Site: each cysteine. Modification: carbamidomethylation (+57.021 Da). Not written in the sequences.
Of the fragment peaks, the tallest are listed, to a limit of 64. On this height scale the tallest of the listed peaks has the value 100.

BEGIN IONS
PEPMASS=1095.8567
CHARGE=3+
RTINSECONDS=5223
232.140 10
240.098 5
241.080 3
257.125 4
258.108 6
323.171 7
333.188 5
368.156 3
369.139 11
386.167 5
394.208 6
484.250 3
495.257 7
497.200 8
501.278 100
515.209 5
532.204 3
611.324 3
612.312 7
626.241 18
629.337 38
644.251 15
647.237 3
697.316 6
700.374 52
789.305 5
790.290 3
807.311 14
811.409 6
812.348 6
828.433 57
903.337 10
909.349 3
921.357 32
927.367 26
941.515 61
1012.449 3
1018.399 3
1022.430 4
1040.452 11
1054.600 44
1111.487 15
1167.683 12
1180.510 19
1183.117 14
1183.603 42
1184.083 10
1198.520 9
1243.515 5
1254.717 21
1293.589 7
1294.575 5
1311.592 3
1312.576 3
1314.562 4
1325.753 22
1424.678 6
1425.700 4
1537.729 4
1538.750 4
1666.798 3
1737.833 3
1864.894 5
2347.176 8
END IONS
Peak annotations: 232.140 -> y2, 240.098 -> internal EQ-H2O, 241.080 -> b2-H2O, 257.125 -> internal QQ, 258.108 -> internal EQ, 323.171 -> internal PPQ, 333.188 -> y3, 368.156 -> internal EQQ-H2O, 369.139 -> b3-H2O, 386.167 -> internal EQQ, 394.208 -> internal PPQA, 484.250 -> y5-NH3, 495.257 -> internal PPQAT, 497.200 -> b4-H2O, 501.278 -> y5, 515.209 -> b4, 611.324 -> y6-H2O, 612.312 -> y6-NH3, 626.241 -> b5-H2O, 629.337 -> y6, 644.251 -> b5, 700.374 -> y7, 789.305 -> b6-H2O, 790.290 -> b6-NH3, 807.311 -> b6, 811.409 -> y8-NH3, 828.433 -> y8, 921.357 -> b7, 941.515 -> y9, 1054.600 -> y10, 1167.683 -> y11, 1243.515 -> b10, 1254.717 -> y12, 1314.562 -> b11, 1325.753 -> y13, 2347.176 -> y23-H2O
Candidate sequences:
- EEQQEYNPPQATSDDDIASLLLQAQPATGR (prob. 95%)
Modifications: none
Calculated mass: 3284.5433 Da
Backbone bonds with an ion: 17 of 29
Precursor neutral mass: 3284.548 Da

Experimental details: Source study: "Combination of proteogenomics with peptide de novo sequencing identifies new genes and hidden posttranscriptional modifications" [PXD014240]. The sample under study is from Sordaria macrospora. Sample details: strain: R19027 (wild type); genotype: wild type; genome: PRJNA391581; material: mycelium; time: 7 days; medium: BMM liquid medium; method: trypsin digestion, pH 8. The peptides result from digestion with trypsin.